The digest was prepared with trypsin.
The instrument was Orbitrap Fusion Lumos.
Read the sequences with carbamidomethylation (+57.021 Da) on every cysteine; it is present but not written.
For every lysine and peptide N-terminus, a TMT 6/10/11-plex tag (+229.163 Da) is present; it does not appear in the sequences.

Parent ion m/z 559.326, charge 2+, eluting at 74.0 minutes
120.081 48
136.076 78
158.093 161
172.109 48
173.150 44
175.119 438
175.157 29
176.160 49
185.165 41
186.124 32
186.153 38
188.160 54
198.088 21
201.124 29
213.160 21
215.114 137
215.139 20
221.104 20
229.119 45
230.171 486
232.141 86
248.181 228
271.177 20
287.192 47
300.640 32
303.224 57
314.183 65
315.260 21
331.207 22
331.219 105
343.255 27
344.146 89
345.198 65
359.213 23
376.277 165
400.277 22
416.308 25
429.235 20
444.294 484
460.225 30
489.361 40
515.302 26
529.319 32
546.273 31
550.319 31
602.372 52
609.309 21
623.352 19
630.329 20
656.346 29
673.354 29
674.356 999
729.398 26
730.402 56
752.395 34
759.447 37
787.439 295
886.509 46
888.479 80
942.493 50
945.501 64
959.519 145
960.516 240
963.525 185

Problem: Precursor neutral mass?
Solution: From (m/z − 1.00728) × 2 we get 1116.637 Da.

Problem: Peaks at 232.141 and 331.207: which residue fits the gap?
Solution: A gap of 99.066 fits valine (V), residue mass 99.068.

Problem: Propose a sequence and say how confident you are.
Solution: TLDDIVGR, probability 90%; TDLDIVGR, probability 5%

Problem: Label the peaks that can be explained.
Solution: 674.356: b4+, 230.171: tag ion, 175.119: y1+, 787.439: b5+, 158.093: y1-NH3+, 215.114: y2-NH3+, 331.219: b1+, 344.146: internal-LDD, 232.141: y2+, 314.183: y3-NH3+, 303.224: a1+, 886.509: b6+, 229.119: internal-LD, 185.165: internal-IV-CO, 759.447: a5+, 550.319: parent-H2O++, 201.124: internal-LD-CO, 656.346: b4-H2O+, 416.308: a2+, 331.207: y3+, 213.160: internal-IV

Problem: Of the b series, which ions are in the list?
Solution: b1, b4, b5 and b6.